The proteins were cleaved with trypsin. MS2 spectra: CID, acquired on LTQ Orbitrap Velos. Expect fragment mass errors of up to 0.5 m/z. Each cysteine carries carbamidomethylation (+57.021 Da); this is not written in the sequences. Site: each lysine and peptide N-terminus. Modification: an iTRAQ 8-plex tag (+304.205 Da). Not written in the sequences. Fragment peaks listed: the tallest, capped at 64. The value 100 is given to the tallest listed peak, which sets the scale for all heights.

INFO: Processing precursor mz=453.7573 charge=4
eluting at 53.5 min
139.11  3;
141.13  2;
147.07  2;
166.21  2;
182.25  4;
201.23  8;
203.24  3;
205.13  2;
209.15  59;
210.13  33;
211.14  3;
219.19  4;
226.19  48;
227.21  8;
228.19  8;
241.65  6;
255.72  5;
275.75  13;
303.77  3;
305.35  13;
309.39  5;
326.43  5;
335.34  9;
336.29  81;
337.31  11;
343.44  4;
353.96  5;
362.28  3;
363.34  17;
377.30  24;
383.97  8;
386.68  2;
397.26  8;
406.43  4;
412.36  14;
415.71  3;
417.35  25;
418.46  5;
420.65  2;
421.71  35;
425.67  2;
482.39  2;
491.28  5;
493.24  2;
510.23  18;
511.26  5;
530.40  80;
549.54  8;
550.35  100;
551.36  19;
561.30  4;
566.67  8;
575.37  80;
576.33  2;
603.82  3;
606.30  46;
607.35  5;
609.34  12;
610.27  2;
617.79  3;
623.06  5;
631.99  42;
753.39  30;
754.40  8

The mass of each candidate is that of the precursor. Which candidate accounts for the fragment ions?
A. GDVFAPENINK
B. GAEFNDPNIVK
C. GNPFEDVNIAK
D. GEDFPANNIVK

D = GEDFPANNIVK. Matched b and y ions by option: 4 for A, 4 for B, 3 for C and 9 for D.

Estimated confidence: 99%
Interpreted peaks: y1(2+) 226.19 | y2(2+) 275.75 | b1 362.28 | b4(2+) 377.30 | b2 491.28 | y7(2+) 530.40 | y2 550.35 | y2+i 551.36 | b8(2+) 575.37 | y8(2+) 603.82 | b3 606.30 | b3+i 607.35 | b9(2+) 631.99 | b4 753.39 | b4+i 754.40